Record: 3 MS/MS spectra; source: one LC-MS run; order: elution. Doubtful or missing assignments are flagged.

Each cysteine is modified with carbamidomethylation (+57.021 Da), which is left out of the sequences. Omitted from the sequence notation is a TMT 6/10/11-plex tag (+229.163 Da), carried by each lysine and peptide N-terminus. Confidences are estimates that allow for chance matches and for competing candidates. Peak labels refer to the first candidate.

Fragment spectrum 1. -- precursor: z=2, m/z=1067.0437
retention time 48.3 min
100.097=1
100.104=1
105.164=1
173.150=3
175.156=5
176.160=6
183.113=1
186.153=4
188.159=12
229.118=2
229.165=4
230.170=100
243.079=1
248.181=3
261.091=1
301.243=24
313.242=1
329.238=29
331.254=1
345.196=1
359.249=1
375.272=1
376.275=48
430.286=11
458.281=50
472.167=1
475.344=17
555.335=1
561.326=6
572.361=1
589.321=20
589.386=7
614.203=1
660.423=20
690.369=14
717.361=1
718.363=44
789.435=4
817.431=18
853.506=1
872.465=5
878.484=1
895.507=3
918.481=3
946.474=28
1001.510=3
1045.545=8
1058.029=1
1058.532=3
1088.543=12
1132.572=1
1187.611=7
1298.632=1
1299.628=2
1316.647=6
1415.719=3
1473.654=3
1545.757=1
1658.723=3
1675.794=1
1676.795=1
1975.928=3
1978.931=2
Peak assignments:
376.275  y1
475.344  y2
589.386  y3
660.423  y4
872.465  y6
1001.510  y7
1088.543  y8
1187.611  y9
1316.647  y10
1415.719  y11
1675.794  y13
329.238  b1
458.281  b2
589.321  b3
718.363  b4
817.431  b5
946.474  b6
1045.545  b7
1132.572  b8
1473.654  b11
359.249  y1-NH3
572.361  y3-NH3
1298.632  y10-H2O
1299.628  y10-NH3
301.243  a1
430.286  a2
561.326  a3
690.369  a4
789.435  a5
918.481  a6
1058.029  p-H2O^2
1058.532  p-NH3^2
229.118  internal EV
243.079  internal EM-H2O
261.091  internal EM
230.170  tag ion
1676.795  y13 iso1
Putative IDs: {"VEMEVEVSED(-18.01)DANVK": "50%", "VEMEVEVSEDD(-18.01)ANVK": "40%"}
The peaks do not settle the modification site.
Protein: Myosin-binding protein C, slow-type (Mybpc1, A0A571BEN1)

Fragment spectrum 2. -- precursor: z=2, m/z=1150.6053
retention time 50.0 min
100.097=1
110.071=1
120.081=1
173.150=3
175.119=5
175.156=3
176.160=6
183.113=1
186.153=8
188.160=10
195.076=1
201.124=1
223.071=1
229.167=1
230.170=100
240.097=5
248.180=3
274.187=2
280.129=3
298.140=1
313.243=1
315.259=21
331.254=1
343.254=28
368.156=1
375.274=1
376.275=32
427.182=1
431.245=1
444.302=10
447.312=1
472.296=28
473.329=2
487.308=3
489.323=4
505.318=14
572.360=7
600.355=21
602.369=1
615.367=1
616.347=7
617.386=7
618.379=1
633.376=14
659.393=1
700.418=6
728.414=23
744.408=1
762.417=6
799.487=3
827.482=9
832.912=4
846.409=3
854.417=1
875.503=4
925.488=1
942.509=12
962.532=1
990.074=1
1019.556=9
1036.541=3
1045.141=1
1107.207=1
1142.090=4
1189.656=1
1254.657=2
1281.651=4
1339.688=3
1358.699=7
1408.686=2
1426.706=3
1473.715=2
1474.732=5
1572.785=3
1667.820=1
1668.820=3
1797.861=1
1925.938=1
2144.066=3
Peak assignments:
376.275  y1
505.318  y2
633.376  y3
762.417  y4
875.503  y5
962.532  y6
1019.556  y7
1358.699  y10
1473.715  y11
1572.785  y12
343.254  b1
472.296  b2
600.355  b3
728.414  b4
827.482  b5
942.509  b6
1281.651  b9
1667.820  b13
487.308  y2-H2O
615.367  y3-H2O
616.347  y3-NH3
744.408  y4-H2O
925.488  b6-NH3
1408.686  b11-NH3
315.259  a1
444.302  a2
572.360  a3
700.418  a4
799.487  a5
1142.090  p-NH3^2
183.113  internal SL-H2O
201.124  internal SL
230.170  tag ion
Putative IDs: {"LEQQVDD(-18.01)LEGSLEQEK": "75%", "LEQQVDDLE(-18.01)GSLEQEK": "10%"}
The peaks do not settle the modification site.

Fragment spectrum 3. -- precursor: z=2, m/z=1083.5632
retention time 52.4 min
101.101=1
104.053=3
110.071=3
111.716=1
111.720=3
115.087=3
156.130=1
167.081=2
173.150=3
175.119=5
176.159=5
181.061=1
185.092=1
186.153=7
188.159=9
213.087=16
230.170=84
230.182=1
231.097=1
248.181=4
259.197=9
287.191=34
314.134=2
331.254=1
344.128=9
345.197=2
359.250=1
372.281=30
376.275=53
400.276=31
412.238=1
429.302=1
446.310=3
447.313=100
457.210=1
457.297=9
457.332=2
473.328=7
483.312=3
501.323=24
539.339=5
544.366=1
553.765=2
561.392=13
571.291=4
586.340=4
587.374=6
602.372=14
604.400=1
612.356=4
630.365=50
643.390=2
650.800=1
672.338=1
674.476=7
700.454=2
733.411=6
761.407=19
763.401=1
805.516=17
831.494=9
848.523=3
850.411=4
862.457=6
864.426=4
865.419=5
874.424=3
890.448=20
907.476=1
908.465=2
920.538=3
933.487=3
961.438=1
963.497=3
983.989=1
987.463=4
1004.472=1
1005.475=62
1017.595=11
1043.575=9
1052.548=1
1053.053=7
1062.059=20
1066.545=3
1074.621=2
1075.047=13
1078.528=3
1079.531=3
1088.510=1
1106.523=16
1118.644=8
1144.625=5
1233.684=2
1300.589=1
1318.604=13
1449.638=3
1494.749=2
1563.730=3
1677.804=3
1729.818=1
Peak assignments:
376.275  y1
447.313  y2
287.191  b1
400.276  b2
501.323  b3
630.365  b4
761.407  b5
890.448  b6
1005.475  b7
1106.523  b8
1318.604  b10
1449.638  b11
359.250  y1-NH3
429.302  y2-H2O
874.424  y13-H2O^2
483.312  b3-H2O
612.356  b4-H2O
987.463  b7-H2O
1088.510  b8-H2O
1300.589  b10-H2O
259.197  a1
372.281  a2
473.328  a3
602.372  a4
733.411  a5
862.457  a6
1078.528  a8
185.092  internal PD-CO
213.087  internal PD
231.097  internal TE
314.134  internal DTP
344.128  internal PDM
457.210  internal PDML
104.053  immonium M
230.170  tag ion
1079.531  a8 iso1
Putative IDs: {"GLTEMEDTPDMLRAK as its M+1 isotope": "90%"}
Modified residues: only the fixed ones; Monoisotopic mass: 2164.1274 Da; Backbone bonds with an ion: 12 of 14; Order not shown by the fragments: P9-D10, L12-R13

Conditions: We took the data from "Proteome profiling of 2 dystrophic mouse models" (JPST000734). The sample was sourced from Mus musculus. Proteome profiling of tibialis anterior muscle from wild-type C57BL/6 mice and two dystrophin-deficient Duchenne muscular dystrophy models (mdx and mdx52) at three ages, with three mice per group. Each age was analysed as one TMT10 set containing all three genotypes, then fractionated by peptide isoelectric focusing. Sample conditions: strain: C57BL/6 background; material: tibialis anterior muscle; health: mixed: healthy and Duchenne muscular dystrophy models; time: 16 weeks of age; multiplexed genotypes: wild type, mdx, mdx52 (3 mice each); fraction: IEF fraction 12. Proteins were digested with trypsin. Spectra from Q Exactive, fragmentation method HCD.